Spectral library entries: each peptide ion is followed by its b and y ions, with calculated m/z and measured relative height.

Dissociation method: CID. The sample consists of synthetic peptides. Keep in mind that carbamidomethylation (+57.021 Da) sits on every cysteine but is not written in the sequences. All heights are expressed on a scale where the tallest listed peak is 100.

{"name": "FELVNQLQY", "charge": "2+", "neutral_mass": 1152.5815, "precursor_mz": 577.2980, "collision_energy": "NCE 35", "data": [[182.0812, 39, "y1"], [277.1183, 2, "b2"], [310.1397, 40, "y2"], [390.2024, 1, "b3"], [423.2238, 76, "y3"], [489.2708, 2, "b4"], [551.2824, 3, "y4"], [603.3137, 1, "b5"], [665.3253, 1, "y5"], [731.3723, 78, "b6"], [764.3937, 1, "y6"], [844.4564, 98, "b7"], [877.4778, 1, "y7"], [972.5149, 100, "b8"], [1006.5204, 2, "y8"]]}

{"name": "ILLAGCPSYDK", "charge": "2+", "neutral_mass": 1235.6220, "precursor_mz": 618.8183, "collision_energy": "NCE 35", "data": [[227.1754, 36, "b2"], [262.1397, 4, "y2"], [340.2595, 23, "b3"], [385.1629, 1, "y6^2"], [411.2966, 18, "b4"], [425.2031, 3, "y3"], [449.1922, 1, "y8^2"], [468.3181, 8, "b5"], [505.7342, 68, "y9^2"], [512.2351, 1, "y4"], [562.2762, 8, "y10^2"], [609.2878, 33, "y5"], [628.3487, 5, "b6"], [725.4014, 1, "b7"], [769.3185, 19, "y6"], [812.4335, 2, "b8"], [826.3400, 93, "y7"], [897.3771, 69, "y8"], [975.4968, 5, "b9"], [1010.4612, 100, "y9"], [1090.5238, 4, "b10"], [1123.5452, 2, "y10"]]}

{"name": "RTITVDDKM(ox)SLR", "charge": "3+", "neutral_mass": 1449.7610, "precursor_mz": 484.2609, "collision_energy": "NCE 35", "data": [[175.1190, 3, "y1"], [186.1237, 1, "b3^2"], [188.1212, 1, "y3^2"], [236.6475, 1, "b4^2"], [258.1561, 1, "b2"], [261.6389, 1, "y4^2"], [286.1818, 1, "b5^2"], [288.2030, 1, "y2"], [325.6863, 16, "y5^2"], [343.6952, 1, "b6^2"], [371.2401, 3, "b3"], [375.2350, 17, "y3"], [383.1998, 100, "y6^2"], [401.2087, 1, "b7^2"], [440.7133, 4, "y7^2"], [465.2562, 1, "b8^2"], [472.2878, 13, "b4"], [490.2475, 1, "y8^2"], [522.2704, 20, "y4"], [538.7739, 1, "b9^2"], [540.7713, 1, "y9^2"], [571.3562, 9, "b5"], [582.2899, 1, "b10^2"], [597.3134, 1, "y10^2"], [638.8319, 2, "b11^2"], [647.8372, 2, "y11^2"], [650.3654, 1, "y5"], [686.3832, 64, "b6"], [765.3923, 1, "y6"], [801.4101, 14, "b7"], [880.4193, 2, "y7"], [929.5051, 2, "b8"], [979.4877, 1, "y8"], [1076.5405, 1, "b9"], [1080.5354, 1, "y9"]]}

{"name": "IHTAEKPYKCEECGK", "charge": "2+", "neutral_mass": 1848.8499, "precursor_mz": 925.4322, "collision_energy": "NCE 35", "data": [[352.1979, 8, "b3"], [364.1649, 7, "y3"], [389.2163, 1, "b7^2"], [423.2350, 2, "b4"], [455.6915, 1, "y7^2"], [493.2075, 7, "y4"], [552.2776, 22, "b5"], [622.2501, 7, "y5"], [649.7970, 5, "y10^2"], [679.3321, 1, "b11^2"], [680.3726, 18, "b6"], [749.8369, 4, "y12^2"], [777.4254, 2, "b7"], [782.2808, 21, "y6"], [800.3607, 45, "y13^2"], [823.8687, 8, "b13^2"], [852.3795, 9, "b14^2"], [868.8902, 22, "y14^2"], [910.3757, 8, "y7"], [940.4887, 3, "b8"], [1068.5836, 4, "b9"], [1073.4391, 6, "y8"], [1170.4918, 100, "y9"], [1228.6143, 5, "b10"], [1298.5868, 31, "y10"], [1357.6569, 7, "b11"], [1427.6294, 9, "y11"], [1486.6995, 10, "b12"], [1498.6665, 12, "y12"], [1599.7141, 14, "y13"], [1646.7301, 2, "b13"]]}

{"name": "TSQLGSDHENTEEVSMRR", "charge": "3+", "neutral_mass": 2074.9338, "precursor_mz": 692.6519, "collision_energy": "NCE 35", "data": [[275.1499, 5, "y4^2"], [317.1456, 4, "b3"], [324.6841, 2, "y5^2"], [331.2201, 2, "y2"], [389.2054, 3, "y6^2"], [430.2296, 4, "b4"], [453.7267, 11, "y7^2"], [462.2606, 2, "y3"], [478.2094, 2, "b9^2"], [487.2511, 2, "b5"], [504.2506, 2, "y8^2"], [535.2309, 3, "b10^2"], [549.2926, 2, "y4"], [561.2720, 3, "y9^2"], [585.7547, 26, "b11^2"], [625.7933, 5, "y10^2"], [648.3610, 9, "y5"], [650.2760, 3, "b12^2"], [751.8362, 10, "y12^2"], [764.3315, 28, "b14^2"], [777.4036, 2, "y6"], [795.3523, 17, "y13^2"], [807.8475, 2, "b15^2"], [823.8630, 100, "y14^2"], [826.3690, 3, "b8"], [873.3678, 1, "b16^2"], [880.4050, 58, "y15^2"], [906.4462, 41, "y7"], [951.4183, 5, "b17^2"], [987.9503, 3, "y17^2"], [1007.4938, 1, "y8"], [1069.4545, 1, "b10"], [1121.5367, 1, "y9"], [1170.5022, 7, "b11"], [1299.5448, 1, "b12"], [1387.6383, 1, "y11"], [1428.5874, 1, "b13"], [1527.6558, 1, "b14"]]}

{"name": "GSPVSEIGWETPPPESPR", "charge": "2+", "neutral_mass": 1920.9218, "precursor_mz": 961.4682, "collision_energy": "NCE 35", "data": [[272.1717, 1, "y2"], [341.1819, 1, "b4"], [359.2037, 5, "y3"], [428.2140, 1, "b5"], [488.2463, 1, "y4"], [505.2511, 1, "y9^2"], [557.2566, 2, "b6"], [585.2991, 4, "y5"], [598.2908, 1, "y10^2"], [670.3406, 5, "b7"], [682.3519, 11, "y6"], [683.3435, 2, "y12^2"], [727.3621, 3, "b8"], [779.4046, 100, "y7"], [791.3808, 3, "y14^2"], [840.9150, 1, "y15^2"], [880.4523, 27, "y8"], [889.4414, 11, "y16^2"], [913.4414, 8, "b9"], [932.9574, 1, "y17^2"], [1009.4949, 18, "y9"], [1042.4840, 10, "b10"], [1143.5317, 44, "b11"], [1195.5742, 12, "y10"], [1240.5845, 4, "b12"], [1252.5957, 32, "y11"], [1337.6372, 1, "b13"], [1365.6797, 9, "y12"], [1434.6899, 1, "b14"], [1494.7223, 2, "y13"], [1563.7325, 8, "b15"], [1581.7544, 2, "y14"], [1650.7646, 4, "b16"], [1680.8228, 1, "y15"], [1747.8174, 1, "b17"], [1777.8755, 1, "y16"]]}

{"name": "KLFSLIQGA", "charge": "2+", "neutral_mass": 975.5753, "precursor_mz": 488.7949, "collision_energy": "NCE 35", "data": [[147.0764, 9, "y2"], [238.6470, 2, "b4^2"], [242.1863, 17, "b2"], [275.1350, 29, "y3"], [295.1891, 2, "b5^2"], [388.2191, 31, "y4"], [389.2547, 24, "b3"], [415.7604, 10, "b7^2"], [444.2711, 100, "b8^2"], [476.2867, 4, "b4"], [501.3031, 5, "y5"], [588.3351, 11, "y6"], [589.3708, 33, "b5"], [702.4549, 66, "b6"], [735.4036, 8, "y7"], [830.5134, 52, "b7"], [848.4876, 1, "y8"], [887.5349, 7, "b8"]]}

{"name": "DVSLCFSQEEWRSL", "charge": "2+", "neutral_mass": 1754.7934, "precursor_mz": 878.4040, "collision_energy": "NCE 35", "data": [[302.1347, 1, "b3"], [375.2350, 5, "y3"], [415.2187, 3, "b4"], [474.2327, 1, "y7^2"], [561.3143, 11, "y4"], [575.2494, 4, "b5"], [591.2829, 2, "y9^2"], [671.2982, 5, "y10^2"], [690.3569, 8, "y5"], [722.3178, 5, "b6"], [769.3406, 20, "b12^2"], [771.3563, 14, "y12^2"], [809.3498, 6, "b7"], [812.8566, 100, "b13^2"], [819.3995, 12, "y6"], [820.8905, 32, "y13^2"], [937.4084, 4, "b8"], [947.4581, 5, "y7"], [1034.4901, 9, "y8"], [1066.4509, 5, "b9"], [1181.5586, 6, "y9"], [1195.4935, 6, "b10"], [1341.5892, 7, "y10"], [1381.5729, 6, "b11"], [1454.6732, 1, "y11"], [1537.6740, 1, "b12"], [1541.7053, 1, "y12"], [1640.7737, 1, "y13"]]}

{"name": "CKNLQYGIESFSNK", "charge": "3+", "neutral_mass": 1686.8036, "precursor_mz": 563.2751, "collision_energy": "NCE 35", "data": [[202.0916, 1, "b3^2"], [248.1317, 1, "y4^2"], [261.1557, 8, "y2"], [289.1329, 5, "b2"], [291.6477, 3, "y5^2"], [322.6629, 22, "b5^2"], [348.1878, 21, "y3"], [356.1690, 7, "y6^2"], [403.1758, 6, "b3"], [404.1945, 29, "b6^2"], [412.7111, 9, "y7^2"], [432.7053, 33, "b7^2"], [441.2218, 11, "y8^2"], [489.2473, 76, "b8^2"], [495.2562, 24, "y4"], [516.2599, 8, "b4"], [522.7535, 46, "y9^2"], [553.7686, 91, "b9^2"], [582.2882, 51, "y5"], [586.7828, 7, "y10^2"], [597.2846, 21, "b10^2"], [643.3248, 3, "y11^2"], [644.3185, 27, "b5"], [670.8188, 53, "b11^2"], [700.3463, 6, "y12^2"], [711.3308, 100, "y6"], [714.3348, 10, "b12^2"], [764.3937, 2, "y13^2"], [807.3818, 13, "b6"], [824.4149, 18, "y7"], [864.4033, 26, "b7"], [881.4363, 38, "y8"], [977.4873, 7, "b8"], [1044.4996, 17, "y9"], [1106.5299, 1, "b9"]]}

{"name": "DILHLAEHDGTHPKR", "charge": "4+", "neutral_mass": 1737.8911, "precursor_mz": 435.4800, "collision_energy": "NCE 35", "data": [[134.0938, 1, "y3^3"], [152.1106, 1, "y2^2"], [175.1190, 12, "y1"], [213.4626, 1, "y5^3"], [229.1183, 39, "b2"], [232.4698, 1, "y6^3"], [240.1343, 1, "b4^2"], [269.1664, 6, "y4^2"], [296.6763, 2, "b5^2"], [303.2139, 8, "y2"], [310.4995, 3, "b8^3"], [319.6903, 1, "y5^2"], [332.1949, 1, "b6^2"], [342.2024, 6, "b3"], [348.8418, 52, "b9^3"], [359.5126, 4, "y9^3"], [400.2667, 42, "y3"], [401.5315, 9, "b11^3"], [405.7145, 36, "y7^2"], [447.2178, 7, "b12^3"], [465.2456, 15, "b8^2"], [474.2439, 20, "y8^2"], [479.2613, 9, "b4"], [479.5688, 9, "b13^3"], [522.7591, 16, "b9^2"], [537.3256, 6, "y4"], [538.7653, 13, "y9^2"], [551.2698, 3, "b10^2"], [574.2838, 46, "y10^2"], [592.3453, 8, "b5"], [601.7936, 3, "b11^2"], [630.8258, 100, "y11^2"], [638.3733, 2, "y5"], [663.3824, 4, "b6"], [670.3231, 20, "b12^2"], [695.3947, 6, "y6"], [699.3553, 2, "y12^2"], [792.4250, 7, "b7"], [810.4217, 2, "y7"], [812.4393, 1, "y14^2"], [929.4839, 1, "b8"], [947.4806, 1, "y8"], [1044.5109, 1, "b9"], [1076.5232, 1, "y9"], [1101.5323, 1, "b10"], [1147.5603, 1, "y10"], [1202.5801, 1, "b11"]]}

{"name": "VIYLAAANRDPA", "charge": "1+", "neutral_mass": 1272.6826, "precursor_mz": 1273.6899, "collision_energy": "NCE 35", "data": [[376.2231, 1, "b3"], [458.2358, 1, "y4"], [489.3072, 1, "b4"], [560.3442, 1, "b5"], [572.2787, 1, "y5"], [631.3813, 3, "b6"], [643.3158, 1, "y6"], [702.4185, 2, "b7"], [714.3529, 1, "y7"], [785.3900, 1, "y8"], [816.4614, 1, "b8"], [898.4741, 1, "y9"], [972.5625, 11, "b9"], [1061.5375, 1, "y10"], [1087.5895, 100, "b10"], [1174.6215, 1, "y11"], [1184.6422, 2, "b11"]]}

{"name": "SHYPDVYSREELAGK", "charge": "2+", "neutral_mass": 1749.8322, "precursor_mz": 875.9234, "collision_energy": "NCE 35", "data": [[275.1714, 2, "y3"], [388.1616, 56, "b3"], [388.2554, 56, "y4"], [401.7245, 1, "y7^2"], [445.2405, 1, "y8^2"], [475.2061, 2, "b8^2"], [485.2143, 1, "b4"], [517.2980, 6, "y5"], [553.2567, 2, "b9^2"], [576.3064, 5, "y10^2"], [600.2413, 7, "b5"], [617.7780, 2, "b10^2"], [633.8199, 1, "y11^2"], [646.3406, 2, "y6"], [682.2993, 16, "b11^2"], [682.3463, 16, "y12^2"], [699.3097, 10, "b6"], [738.8413, 8, "b12^2"], [763.8779, 62, "y13^2"], [774.3599, 15, "b13^2"], [802.8706, 15, "b14^2"], [832.4073, 18, "y14^2"], [862.3730, 5, "b7"], [889.4738, 6, "y8"], [949.4050, 1, "b8"], [1052.5371, 14, "y9"], [1105.5061, 1, "b9"], [1151.6055, 22, "y10"], [1234.5487, 3, "b10"], [1266.6324, 4, "y11"], [1363.5913, 100, "b11"], [1363.6852, 100, "y12"], [1476.6754, 6, "b12"], [1526.7485, 18, "y13"], [1547.7125, 6, "b13"], [1604.7340, 2, "b14"]]}

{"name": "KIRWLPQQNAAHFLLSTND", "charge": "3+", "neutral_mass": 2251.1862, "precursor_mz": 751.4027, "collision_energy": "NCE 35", "data": [[242.1863, 1, "b2"], [248.0877, 5, "y2"], [349.1354, 3, "y3"], [349.2290, 3, "b5^2"], [398.2874, 1, "b3"], [436.1674, 4, "y4"], [461.7847, 3, "b7^2"], [509.2536, 3, "y9^2"], [525.8140, 2, "b8^2"], [549.2515, 5, "y5"], [582.8354, 4, "b9^2"], [584.3667, 3, "b4"], [601.7936, 2, "y11^2"], [618.3540, 18, "b10^2"], [653.8726, 8, "b11^2"], [662.3356, 6, "y6"], [665.8229, 6, "y12^2"], [697.4508, 12, "b5"], [722.4020, 35, "b12^2"], [729.8522, 10, "y13^2"], [778.3786, 7, "y14^2"], [794.5035, 2, "b6"], [795.9362, 7, "b13^2"], [809.4039, 2, "y7"], [852.4783, 35, "b14^2"], [909.0203, 100, "b15^2"], [922.5621, 2, "b7"], [946.4629, 4, "y8"], [952.5363, 35, "b16^2"], [1003.0602, 26, "b17^2"], [1006.0109, 3, "y17^2"], [1017.5000, 3, "y9"], [1050.6207, 2, "b8"], [1060.0817, 6, "b18^2"], [1062.5529, 10, "y18^2"], [1088.5371, 1, "y10"], [1164.6637, 1, "b9"], [1202.5801, 1, "y11"], [1235.7008, 1, "b10"], [1306.7379, 1, "b11"], [1330.6385, 1, "y12"]]}